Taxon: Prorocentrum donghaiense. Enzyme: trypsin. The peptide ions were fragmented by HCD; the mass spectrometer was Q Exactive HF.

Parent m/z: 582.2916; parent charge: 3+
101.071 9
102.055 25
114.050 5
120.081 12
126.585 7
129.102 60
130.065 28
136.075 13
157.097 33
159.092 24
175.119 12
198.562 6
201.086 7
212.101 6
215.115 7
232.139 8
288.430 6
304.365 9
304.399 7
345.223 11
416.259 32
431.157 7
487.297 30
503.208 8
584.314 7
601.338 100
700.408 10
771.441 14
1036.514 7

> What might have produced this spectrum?
1. GVTSQADWEAVNAALGR - 99%

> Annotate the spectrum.
imm(Q)	101.071
imm(E)	102.055
a2	129.102
b2	157.097
imm(W)	159.092
y1	175.119
int. EA	201.086
y2-NH3	215.115
y2	232.139
y3	345.223
y4	416.259
int. DWE	431.157
y5	487.297
y6-NH3	584.314
y6	601.338
y7	700.408
y8	771.441